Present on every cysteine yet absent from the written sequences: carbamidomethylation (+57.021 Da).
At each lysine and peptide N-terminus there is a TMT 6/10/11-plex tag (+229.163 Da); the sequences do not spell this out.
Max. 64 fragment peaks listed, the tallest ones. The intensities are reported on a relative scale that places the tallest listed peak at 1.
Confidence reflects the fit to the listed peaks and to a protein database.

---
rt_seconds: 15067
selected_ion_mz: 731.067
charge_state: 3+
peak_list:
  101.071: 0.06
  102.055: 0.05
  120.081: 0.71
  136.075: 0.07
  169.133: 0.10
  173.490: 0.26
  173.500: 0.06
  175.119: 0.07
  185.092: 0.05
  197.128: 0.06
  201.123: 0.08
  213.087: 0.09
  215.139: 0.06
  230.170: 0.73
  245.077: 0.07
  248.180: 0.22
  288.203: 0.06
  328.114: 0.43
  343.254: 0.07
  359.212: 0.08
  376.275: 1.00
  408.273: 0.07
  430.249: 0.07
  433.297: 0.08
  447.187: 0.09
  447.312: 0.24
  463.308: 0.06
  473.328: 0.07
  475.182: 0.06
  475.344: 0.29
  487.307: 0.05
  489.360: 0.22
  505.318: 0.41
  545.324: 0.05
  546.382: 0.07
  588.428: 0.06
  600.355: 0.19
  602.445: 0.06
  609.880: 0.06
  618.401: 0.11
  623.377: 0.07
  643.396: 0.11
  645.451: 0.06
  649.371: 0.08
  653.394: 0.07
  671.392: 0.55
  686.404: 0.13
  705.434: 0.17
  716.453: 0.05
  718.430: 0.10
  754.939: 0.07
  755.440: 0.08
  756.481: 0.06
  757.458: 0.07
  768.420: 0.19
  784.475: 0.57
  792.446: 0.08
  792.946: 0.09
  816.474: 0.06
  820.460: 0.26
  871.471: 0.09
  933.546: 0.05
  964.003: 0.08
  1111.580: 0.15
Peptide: AELGALPDDFIDSLEK
Confidence: very strong
Could also be: none found
Molecular formula: C93[13C]8H161N19[15N]2O32 | Calculated monoisotopic mass: 2190.1826 Da | Share of listed intensity explained: 60% | Precursor neutral mass: 2190.179 Da
Explained peaks:
imm(E) 102.055
imm(F) 120.081
internal-PD-CO 185.092
internal-SL 201.123
internal-PD 213.087
cleaved tag 230.170
internal-PDD 328.114
y1 376.275
b2 430.249
internal-PDDF 475.182
y2-H2O 487.307
y2 505.318
b4 600.355
y3 618.401
a5 643.396
b5 671.392
y4 705.434
a6 756.481
b6 784.475
y5 820.460
y6 933.546
b9 1111.580

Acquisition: The material is from Sus scrofa domesticus. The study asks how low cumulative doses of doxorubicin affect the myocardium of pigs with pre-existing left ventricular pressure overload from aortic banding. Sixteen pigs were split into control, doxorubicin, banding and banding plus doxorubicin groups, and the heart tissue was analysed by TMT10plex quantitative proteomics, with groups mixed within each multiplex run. Sample conditions: strain: Large White; material: myocardial tissue. Proteins were proteolysed with trypsin. Precursors were fragmented using HCD; instrument: Orbitrap Fusion.